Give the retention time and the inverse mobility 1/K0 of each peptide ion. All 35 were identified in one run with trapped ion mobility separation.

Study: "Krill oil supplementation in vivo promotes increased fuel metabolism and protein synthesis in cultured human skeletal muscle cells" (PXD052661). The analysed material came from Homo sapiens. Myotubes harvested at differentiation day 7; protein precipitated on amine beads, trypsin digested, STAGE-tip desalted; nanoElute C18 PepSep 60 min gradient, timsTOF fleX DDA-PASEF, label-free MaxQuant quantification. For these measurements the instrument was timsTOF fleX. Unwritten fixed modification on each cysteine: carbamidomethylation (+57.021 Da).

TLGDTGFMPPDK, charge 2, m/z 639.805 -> 1/K0 0.861, RT 24.8 min
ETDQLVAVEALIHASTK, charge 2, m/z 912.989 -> 1/K0 1.084, RT 42.4 min
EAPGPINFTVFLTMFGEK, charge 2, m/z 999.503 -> 1/K0 1.049, RT 62.5 min
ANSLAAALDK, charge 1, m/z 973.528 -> 1/K0 1.275, RT 18.2 min
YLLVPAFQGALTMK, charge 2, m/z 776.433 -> 1/K0 0.945, RT 48.7 min
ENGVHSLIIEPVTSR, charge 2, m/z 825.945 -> 1/K0 0.959, RT 25.2 min
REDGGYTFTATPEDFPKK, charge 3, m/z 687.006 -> 1/K0 0.878, RT 21.3 min
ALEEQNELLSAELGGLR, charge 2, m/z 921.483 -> 1/K0 1.010, RT 39.3 min
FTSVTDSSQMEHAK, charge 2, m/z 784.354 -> 1/K0 0.991, RT 12.1 min
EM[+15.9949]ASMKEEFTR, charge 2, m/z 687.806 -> 1/K0 0.891, RT 11.5 min
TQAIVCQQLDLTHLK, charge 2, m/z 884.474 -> 1/K0 1.045, RT 29.1 min
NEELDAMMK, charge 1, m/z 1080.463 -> 1/K0 1.275, RT 20.3 min
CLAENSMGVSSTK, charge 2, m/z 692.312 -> 1/K0 0.880, RT 13.6 min
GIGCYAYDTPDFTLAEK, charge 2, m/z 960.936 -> 1/K0 1.047, RT 35.7 min
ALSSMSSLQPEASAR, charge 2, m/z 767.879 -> 1/K0 0.952, RT 21.2 min
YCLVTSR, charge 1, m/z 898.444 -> 1/K0 1.251, RT 13.6 min
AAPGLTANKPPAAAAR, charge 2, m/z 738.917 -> 1/K0 0.944, RT 11.7 min
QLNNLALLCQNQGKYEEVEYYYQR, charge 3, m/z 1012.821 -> 1/K0 0.972, RT 35.2 min
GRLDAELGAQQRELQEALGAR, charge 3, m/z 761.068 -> 1/K0 0.926, RT 31.5 min
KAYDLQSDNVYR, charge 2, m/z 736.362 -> 1/K0 0.931, RT 14.3 min
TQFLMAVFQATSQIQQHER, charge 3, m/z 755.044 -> 1/K0 0.899, RT 46.9 min
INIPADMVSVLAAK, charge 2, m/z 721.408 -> 1/K0 0.910, RT 46.0 min
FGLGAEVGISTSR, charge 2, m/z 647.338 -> 1/K0 0.867, RT 29.2 min
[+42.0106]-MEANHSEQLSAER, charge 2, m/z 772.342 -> 1/K0 0.955, RT 14.6 min
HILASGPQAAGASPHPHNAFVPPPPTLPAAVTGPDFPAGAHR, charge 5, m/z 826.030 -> 1/K0 1.017, RT 32.4 min
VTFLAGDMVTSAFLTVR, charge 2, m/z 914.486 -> 1/K0 1.028, RT 55.1 min
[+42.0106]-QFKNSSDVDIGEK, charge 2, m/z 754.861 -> 1/K0 0.942, RT 25.5 min
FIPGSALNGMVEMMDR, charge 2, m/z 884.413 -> 1/K0 0.995, RT 47.2 min
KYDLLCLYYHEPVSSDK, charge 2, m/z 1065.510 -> 1/K0 1.105, RT 29.8 min
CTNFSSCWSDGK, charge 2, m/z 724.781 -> 1/K0 0.884, RT 18.1 min
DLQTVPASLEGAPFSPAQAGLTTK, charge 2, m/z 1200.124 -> 1/K0 1.181, RT 43.4 min
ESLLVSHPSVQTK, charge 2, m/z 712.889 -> 1/K0 0.922, RT 16.8 min
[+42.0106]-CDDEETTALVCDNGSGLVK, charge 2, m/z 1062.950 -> 1/K0 1.142, RT 33.2 min
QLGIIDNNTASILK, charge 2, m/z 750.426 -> 1/K0 0.939, RT 34.4 min
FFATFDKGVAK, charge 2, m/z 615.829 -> 1/K0 0.876, RT 21.9 min